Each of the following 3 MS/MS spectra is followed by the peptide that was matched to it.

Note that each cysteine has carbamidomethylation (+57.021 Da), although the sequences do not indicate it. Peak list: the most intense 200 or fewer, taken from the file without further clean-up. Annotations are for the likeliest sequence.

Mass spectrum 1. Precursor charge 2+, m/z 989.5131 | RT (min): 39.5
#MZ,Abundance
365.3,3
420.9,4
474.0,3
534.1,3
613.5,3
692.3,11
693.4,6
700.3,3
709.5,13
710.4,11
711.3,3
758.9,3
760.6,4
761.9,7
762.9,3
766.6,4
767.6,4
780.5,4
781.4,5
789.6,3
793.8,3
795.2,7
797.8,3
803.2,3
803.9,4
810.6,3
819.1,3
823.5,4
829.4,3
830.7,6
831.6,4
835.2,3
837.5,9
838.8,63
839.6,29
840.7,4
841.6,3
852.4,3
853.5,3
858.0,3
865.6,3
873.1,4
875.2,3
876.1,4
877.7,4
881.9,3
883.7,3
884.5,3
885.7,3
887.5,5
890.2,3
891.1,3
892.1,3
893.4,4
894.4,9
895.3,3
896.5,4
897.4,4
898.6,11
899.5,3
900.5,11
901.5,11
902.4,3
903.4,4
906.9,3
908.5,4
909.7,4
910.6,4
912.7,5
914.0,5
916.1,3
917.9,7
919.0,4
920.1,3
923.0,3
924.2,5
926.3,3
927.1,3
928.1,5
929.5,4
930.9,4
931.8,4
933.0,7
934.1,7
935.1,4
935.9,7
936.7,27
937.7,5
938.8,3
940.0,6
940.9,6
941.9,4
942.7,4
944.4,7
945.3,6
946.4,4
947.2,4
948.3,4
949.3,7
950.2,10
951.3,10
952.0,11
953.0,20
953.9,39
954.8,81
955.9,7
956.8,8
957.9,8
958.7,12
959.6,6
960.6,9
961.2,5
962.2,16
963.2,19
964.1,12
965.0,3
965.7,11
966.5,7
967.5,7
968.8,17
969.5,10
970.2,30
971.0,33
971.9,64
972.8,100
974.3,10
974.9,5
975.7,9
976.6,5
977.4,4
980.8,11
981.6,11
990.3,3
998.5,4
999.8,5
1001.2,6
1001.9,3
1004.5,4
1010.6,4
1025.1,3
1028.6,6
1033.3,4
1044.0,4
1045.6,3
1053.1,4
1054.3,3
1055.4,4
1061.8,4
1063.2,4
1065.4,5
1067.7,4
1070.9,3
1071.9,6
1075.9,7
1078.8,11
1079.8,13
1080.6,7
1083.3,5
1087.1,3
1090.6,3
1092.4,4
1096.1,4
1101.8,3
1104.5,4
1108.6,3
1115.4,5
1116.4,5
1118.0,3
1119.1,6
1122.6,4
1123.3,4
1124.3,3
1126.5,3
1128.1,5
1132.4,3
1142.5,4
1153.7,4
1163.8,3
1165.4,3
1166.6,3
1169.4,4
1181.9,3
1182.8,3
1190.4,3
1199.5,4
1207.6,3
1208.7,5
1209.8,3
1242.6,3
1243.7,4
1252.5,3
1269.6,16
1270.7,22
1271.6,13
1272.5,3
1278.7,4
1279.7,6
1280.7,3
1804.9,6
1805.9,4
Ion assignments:
- 838.8: y18++
- 1269.6: b13
- 709.5: y7
- 900.5: b8
- 980.8: parent-H2O++
- 965.7: y11
- 1078.8: y12
- 837.5: y9
- 966.5: y11 isotope
- 1804.9: y19
- 908.5: y10
- 780.5: y8
- 1805.9: y19 isotope
- 1278.7: y14
ID: (+42.01)-MESGPRAELGAGAPPAVVAR, probability 90%
Mods: acetylation on the N-terminus
From protein: MAP7 domain-containing protein 1 (MAP7D1, Q3KQU3)
Protein positions: 1-20
Organism: Homo sapiens

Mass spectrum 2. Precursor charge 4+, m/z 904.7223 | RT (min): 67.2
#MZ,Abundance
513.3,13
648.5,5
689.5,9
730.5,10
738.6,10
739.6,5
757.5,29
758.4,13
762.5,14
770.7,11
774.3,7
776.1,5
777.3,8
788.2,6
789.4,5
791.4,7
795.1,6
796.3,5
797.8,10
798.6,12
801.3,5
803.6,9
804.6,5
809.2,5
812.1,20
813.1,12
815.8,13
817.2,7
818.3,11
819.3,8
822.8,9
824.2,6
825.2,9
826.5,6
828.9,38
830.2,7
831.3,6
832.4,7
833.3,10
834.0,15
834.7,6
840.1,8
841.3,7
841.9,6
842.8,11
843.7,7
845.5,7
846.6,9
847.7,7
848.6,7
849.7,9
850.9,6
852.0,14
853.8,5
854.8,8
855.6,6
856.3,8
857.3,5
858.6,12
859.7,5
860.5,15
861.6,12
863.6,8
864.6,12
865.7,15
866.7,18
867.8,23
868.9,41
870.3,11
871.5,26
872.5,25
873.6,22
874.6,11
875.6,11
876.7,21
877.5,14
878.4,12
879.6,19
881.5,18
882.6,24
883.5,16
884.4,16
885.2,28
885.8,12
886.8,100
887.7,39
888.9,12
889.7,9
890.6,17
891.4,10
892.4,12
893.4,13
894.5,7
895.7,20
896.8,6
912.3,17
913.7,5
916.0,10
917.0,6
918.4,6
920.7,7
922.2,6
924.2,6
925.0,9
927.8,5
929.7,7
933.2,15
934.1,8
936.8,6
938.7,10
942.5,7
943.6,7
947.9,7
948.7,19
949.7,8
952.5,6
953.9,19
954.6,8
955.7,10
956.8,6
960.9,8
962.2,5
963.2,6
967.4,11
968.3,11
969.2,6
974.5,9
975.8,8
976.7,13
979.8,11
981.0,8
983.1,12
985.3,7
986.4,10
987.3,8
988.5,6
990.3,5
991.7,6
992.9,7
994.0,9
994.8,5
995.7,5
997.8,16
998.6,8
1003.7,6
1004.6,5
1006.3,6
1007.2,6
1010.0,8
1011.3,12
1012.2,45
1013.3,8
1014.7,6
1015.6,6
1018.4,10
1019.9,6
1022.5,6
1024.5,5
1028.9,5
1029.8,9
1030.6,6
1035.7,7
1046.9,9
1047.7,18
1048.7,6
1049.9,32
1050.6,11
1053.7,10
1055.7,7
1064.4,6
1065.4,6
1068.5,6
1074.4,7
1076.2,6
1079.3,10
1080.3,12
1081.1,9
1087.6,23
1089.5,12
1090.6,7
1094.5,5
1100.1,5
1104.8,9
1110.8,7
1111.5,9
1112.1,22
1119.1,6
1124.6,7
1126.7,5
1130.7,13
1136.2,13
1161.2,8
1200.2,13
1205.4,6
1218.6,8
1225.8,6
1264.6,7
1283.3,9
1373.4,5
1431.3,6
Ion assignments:
- 1049.9: y28+++
- 757.5: y7
- 871.5: y8
- 997.8: b19++
- 933.2: b18++
- 758.4: y7 isotope
- 513.3: y5
- 1200.2: b22++
- 1089.5: y10
- 858.6: b8
- 1079.3: b20++
- 730.5: b7
- 1111.5: y20++
- 1090.6: y10 isotope
- 942.5: y9
- 859.7: b8 isotope
ID: GAVEIIFKGHENVEAAQAEYIEKFANPFPAAVR, probability 99%
Mods: none
From protein: Propionyl-CoA carboxylase beta chain, mitochondrial (PCCB, P05166)
Protein positions: 467-499
Organism: Homo sapiens

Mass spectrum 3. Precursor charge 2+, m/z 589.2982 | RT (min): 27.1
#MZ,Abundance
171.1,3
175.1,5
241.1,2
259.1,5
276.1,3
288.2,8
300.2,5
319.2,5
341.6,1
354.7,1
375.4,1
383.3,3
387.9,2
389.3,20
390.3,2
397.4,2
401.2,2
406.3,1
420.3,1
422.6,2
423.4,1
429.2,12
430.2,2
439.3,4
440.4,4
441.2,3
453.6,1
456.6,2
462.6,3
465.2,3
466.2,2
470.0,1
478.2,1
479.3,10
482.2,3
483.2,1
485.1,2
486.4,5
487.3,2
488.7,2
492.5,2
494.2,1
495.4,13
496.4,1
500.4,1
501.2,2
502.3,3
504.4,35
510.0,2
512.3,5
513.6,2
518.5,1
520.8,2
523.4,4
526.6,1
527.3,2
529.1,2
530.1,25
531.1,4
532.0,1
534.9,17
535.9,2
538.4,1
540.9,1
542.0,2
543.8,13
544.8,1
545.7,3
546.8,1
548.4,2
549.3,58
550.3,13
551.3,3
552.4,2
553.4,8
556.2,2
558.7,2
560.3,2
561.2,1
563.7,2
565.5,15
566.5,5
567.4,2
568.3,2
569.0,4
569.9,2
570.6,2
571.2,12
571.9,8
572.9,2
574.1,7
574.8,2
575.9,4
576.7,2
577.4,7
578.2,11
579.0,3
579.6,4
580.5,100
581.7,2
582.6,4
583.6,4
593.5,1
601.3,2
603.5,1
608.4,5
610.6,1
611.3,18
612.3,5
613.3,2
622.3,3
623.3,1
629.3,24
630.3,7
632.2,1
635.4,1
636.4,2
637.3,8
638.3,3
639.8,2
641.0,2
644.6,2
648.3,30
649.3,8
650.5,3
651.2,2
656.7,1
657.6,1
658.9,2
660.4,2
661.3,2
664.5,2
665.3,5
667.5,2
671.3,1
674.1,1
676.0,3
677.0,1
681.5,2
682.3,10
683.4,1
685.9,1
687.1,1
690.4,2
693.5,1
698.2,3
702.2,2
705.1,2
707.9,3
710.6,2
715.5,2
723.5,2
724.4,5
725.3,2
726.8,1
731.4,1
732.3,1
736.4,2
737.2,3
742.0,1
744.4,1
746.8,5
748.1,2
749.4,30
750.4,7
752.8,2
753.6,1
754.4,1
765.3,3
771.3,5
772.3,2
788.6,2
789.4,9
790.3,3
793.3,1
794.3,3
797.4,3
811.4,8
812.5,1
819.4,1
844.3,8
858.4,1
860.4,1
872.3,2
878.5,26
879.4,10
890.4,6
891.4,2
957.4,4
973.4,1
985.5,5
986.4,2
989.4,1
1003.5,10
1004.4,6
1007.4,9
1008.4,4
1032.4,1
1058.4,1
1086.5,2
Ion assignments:
- 580.5: parent-H2O++
- 389.3: b3
- 1003.5: b9
- 789.4: y7
- 288.2: y2 or b2
- 985.5: b9-H2O
- 175.1: y1
- 790.3: y7 isotope
- 390.3: b3 isotope
- 601.3: b5
ID: (+42.01)-MNTVLDSSLR, probability 98%
Mods: acetylation on the N-terminus
From protein: Uncharacterized protein (Gm19654, Q8BQ58)
Protein positions: 1-10
Organism: Mus musculus

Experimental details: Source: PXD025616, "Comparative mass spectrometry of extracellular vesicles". Organisms in this study: Homo sapiens and Mus musculus. Sample details: treatment: ITGAV immunoprecipitation; extract: anti-ITGAV pull-down with streptavidin magnetic beads. Proteolysis: trypsin. Fragmentation by CID; spectra measured on Orbitrap Fusion Lumos. Fragment m/z values are accurate only to about 0.5.